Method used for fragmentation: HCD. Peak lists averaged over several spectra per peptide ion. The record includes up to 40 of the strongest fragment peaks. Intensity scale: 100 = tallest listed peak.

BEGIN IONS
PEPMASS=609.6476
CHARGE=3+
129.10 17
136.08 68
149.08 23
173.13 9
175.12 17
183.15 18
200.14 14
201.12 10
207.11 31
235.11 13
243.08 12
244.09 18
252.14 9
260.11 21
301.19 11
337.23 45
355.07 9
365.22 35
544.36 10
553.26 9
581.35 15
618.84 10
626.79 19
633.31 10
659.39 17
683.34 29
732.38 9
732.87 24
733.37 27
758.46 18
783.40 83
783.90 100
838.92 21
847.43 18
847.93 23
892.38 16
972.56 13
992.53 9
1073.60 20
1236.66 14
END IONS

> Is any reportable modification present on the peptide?
No, none to report.

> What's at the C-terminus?
Arginine, R.

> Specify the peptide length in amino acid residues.
A total of 15 residues.

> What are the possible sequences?
1. YADQLYTDVVDLQKR	very high, 99%

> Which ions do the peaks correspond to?
136.08 is immonium Y, 175.12 is y1, 207.11 is a2, 235.11 is b2, 544.36 is y4, 618.84 is y10²⁺, 659.39 is y5, 758.46 is y6, 972.56 is y8, 1073.60 is y9, 1236.66 is y10

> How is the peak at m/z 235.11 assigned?
mz=235.11; ion=b2; description=the first 2 residues (YA), charge 1+

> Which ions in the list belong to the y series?
y1, y4, y5, y6, y8, y9 and y10.

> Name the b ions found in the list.
b2.